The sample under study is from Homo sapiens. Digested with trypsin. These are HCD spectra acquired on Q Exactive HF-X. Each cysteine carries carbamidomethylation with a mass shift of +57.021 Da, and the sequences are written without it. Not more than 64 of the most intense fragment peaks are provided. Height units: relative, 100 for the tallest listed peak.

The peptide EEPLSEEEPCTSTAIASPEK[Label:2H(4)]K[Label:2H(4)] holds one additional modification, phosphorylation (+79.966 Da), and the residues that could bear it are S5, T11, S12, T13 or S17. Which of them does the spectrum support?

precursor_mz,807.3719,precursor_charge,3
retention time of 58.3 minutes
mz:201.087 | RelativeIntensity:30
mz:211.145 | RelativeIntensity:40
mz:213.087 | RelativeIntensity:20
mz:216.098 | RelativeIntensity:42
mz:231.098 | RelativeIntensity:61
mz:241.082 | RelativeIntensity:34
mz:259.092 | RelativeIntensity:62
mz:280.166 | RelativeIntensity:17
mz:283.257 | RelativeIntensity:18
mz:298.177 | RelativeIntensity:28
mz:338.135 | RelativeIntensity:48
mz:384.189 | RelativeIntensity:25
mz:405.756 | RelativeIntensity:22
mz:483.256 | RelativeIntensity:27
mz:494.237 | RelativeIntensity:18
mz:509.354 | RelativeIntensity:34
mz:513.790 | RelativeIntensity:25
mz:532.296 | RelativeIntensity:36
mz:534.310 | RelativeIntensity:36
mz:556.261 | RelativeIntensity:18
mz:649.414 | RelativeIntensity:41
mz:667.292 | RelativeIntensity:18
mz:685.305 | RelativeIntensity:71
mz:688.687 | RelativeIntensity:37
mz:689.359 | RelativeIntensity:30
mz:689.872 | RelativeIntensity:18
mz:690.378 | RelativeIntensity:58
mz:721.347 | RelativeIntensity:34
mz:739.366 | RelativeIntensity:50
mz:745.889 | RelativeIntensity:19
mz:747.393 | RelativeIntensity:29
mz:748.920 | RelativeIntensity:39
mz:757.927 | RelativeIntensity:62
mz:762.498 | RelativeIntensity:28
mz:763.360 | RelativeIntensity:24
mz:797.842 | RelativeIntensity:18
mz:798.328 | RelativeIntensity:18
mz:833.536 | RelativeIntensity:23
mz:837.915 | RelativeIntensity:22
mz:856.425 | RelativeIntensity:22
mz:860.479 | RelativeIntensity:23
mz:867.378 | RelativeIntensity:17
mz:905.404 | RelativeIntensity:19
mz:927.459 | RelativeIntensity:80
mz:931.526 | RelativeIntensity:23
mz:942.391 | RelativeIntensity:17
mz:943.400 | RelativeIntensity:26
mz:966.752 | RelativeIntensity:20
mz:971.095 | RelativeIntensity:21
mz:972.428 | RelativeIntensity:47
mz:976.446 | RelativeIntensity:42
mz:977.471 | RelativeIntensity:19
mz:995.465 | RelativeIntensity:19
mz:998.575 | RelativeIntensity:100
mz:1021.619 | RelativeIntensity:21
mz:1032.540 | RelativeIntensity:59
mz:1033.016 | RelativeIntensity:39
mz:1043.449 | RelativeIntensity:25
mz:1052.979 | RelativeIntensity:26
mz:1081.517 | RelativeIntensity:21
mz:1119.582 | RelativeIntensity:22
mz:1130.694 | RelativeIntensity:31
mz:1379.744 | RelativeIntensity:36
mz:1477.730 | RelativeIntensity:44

Judged by y6 at 747.393, y7 at 860.479 and y8 at 931.526, the fit is to S17 and not to T13. A modification at S17 accounts for y6 at 747.393, y7 at 860.479 and y8 at 931.526, whereas one at S12 does not. Modification at S17 explains y6 at 747.393, y7 at 860.479 and y8 at 931.526; modification at T11 does not. The residue carrying it is S17: EEPLSEEEPCTSTAIAS[Phospho]PEK[Label:2H(4)]K[Label:2H(4)].

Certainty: 0.99
Assignments: y17-H3PO4++ (927.459); b6 (685.305); b2 (259.092); a2 (231.098); y9 (1032.540); y13-H3PO4++ (690.378); y13++ (739.366); b3-H2O (338.135); y13 (1477.730); y17++ (976.446); y6-H3PO4 (649.414); int. PL (211.145); y13-H3PO4 (1379.744); y19+++ (721.347); y4 (509.354); b2-H2O (241.082); y6 (747.393); y7-H3PO4 (762.498); int. PLS (298.177); b8 (943.400); y8 (931.526); y7 (860.479); y8-H3PO4 (833.536); y10 (1119.582); y19++ (1081.517); y10-H3PO4 (1021.619); b6-H2O (667.292); b5 (556.261); y2 (283.257); int. PLS-H2O (280.166)